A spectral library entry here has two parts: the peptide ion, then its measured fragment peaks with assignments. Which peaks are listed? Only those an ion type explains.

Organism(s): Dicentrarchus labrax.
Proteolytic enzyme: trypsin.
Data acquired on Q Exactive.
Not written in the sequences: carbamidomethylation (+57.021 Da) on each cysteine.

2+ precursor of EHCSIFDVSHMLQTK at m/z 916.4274
	129.10 [0.388] [y1-H2O]
	147.11 [0.102] [y1]
	248.16 [0.167] [y2]
	249.10 [0.596] [b2-H2O]
	267.11 [1.000] [b2]
	359.19 [0.164] [y3-NH3]
	409.13 [0.166] [b3-H2O]
	427.14 [0.379] [b3]
	489.30 [0.209] [y4]
	496.16 [0.203] [b4-H2O]
	514.17 [0.134] [b4]
	609.25 [0.210] [b5-H2O]
	620.34 [0.141] [y5]
	757.40 [0.201] [y6]
	844.43 [0.268] [y7]
	871.34 [0.157] [b7-H2O]
	943.50 [0.198] [y8]
	970.41 [0.100] [b8-H2O]
	1058.53 [0.268] [y9]
	1205.60 [0.395] [y10]
	1318.69 [0.096] [y11]
	1405.70 [0.112] [y12]
	1565.75 [0.220] [y13]
Estimated confidence: confident

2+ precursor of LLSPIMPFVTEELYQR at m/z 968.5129
	175.12 [0.057] [y1]
	183.15 [0.226] [PI-CO internal]
	185.09 [0.055] [SP internal]
	199.18 [0.104] [a2]
	211.14 [0.310] [PI internal]
	227.18 [0.106] [b2]
	245.13 [0.062] [PF internal]
	280.17 [0.067] [LSP-H2O internal]
	298.18 [0.183] [LSP internal]
	314.21 [0.061] [b3]
	342.18 [0.102] [PIM internal]
	376.17 [0.043] [MPF internal]
	429.22 [0.075] [SPIM internal]
	708.37 [0.052] [y5]
	837.41 [0.054] [y6]
	938.45 [0.161] [y7]
	1037.52 [0.077] [y8]
	1184.60 [0.076] [y9]
	1281.65 [1.000] [y10]
	1412.69 [0.153] [y11]
	1622.82 [0.073] [y13]
	1709.86 [0.053] [y14]
Estimated confidence: confident

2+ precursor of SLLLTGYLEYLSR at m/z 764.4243
	136.08 [0.077] [imm Y]
	173.13 [0.611] [a2]
	175.12 [0.086] [y1]
	199.18 [0.149] [LL-CO internal]
	201.12 [0.956] [b2]
	215.14 [0.069] [LT internal]
	227.18 [0.113] [LL internal]
	262.15 [0.095] [y2]
	296.20 [0.061] [b3-H2O]
	314.21 [0.611] [b3]
	322.14 [0.046] [TGY internal]
	328.22 [0.043] [LLT internal]
	375.23 [0.068] [y3]
	406.20 [0.031] [YLE internal]
	427.29 [0.048] [b4]
	528.34 [0.029] [b5]
	538.30 [0.228] [y4]
	667.34 [0.218] [y5]
	780.42 [0.294] [y6]
	943.49 [0.228] [y7]
	1000.51 [0.774] [y8]
	1083.55 [0.041] [y9-H2O]
	1101.56 [1.000] [y9]
	1196.63 [0.052] [y10-H2O]
	1214.64 [0.392] [y10]
	1327.73 [0.111] [y11]
Estimated confidence: confident

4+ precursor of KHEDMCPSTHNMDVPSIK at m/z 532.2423
	147.11 [0.537] [y1]
	347.23 [0.202] [y3]
	382.14 [0.232] [HED internal]
	395.20 [0.202] [b3]
	444.28 [1.000] [y4]
	510.23 [0.305] [b4]
	543.35 [0.442] [y5]
	623.26 [0.175] [b5-H2O]
	641.27 [0.277] [b5]
	663.33 [0.594] [y12++]
	783.31 [0.501] [b13-H2O++]
	903.46 [0.331] [y8]
Estimated confidence: confident

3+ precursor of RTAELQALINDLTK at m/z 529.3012
	129.10 [0.117] [y1-H2O]
	130.09 [0.049] [y1-NH3]
	147.11 [0.087] [y1]
	157.13 [0.070] [AL-CO internal]
	185.13 [0.039] [AL internal]
	199.18 [0.102] [LI-CO internal]
	227.18 [0.042] [LI internal]
	228.13 [0.046] [IN internal]
	230.08 [0.054] [ND internal]
	242.15 [0.052] [LQ internal]
	248.16 [0.168] [y2]
	286.16 [0.041] [b5++]
	329.19 [0.083] [b3]
	343.16 [0.231] [IND internal]
	350.19 [0.053] [b6++]
	361.24 [0.123] [y3]
	430.24 [0.124] [a4]
	444.21 [0.046] [NDLT internal]
	456.24 [0.082] [LIND internal]
	458.24 [1.000] [b4]
	476.27 [0.103] [y4]
	543.32 [0.153] [a5]
	553.31 [0.051] [b5-H2O]
	571.32 [0.557] [b5]
	590.31 [0.391] [y5]
	671.38 [0.085] [a6]
	699.38 [0.361] [b6]
	703.40 [0.531] [y6]
	742.42 [0.201] [a7]
	753.39 [0.057] [b7-NH3]
	770.41 [0.452] [b7]
	816.48 [0.250] [y7]
	855.50 [0.053] [a8]
	883.50 [0.115] [b8]
	887.52 [0.304] [y8]
	998.55 [0.050] [y9-NH3]
Estimated confidence: confident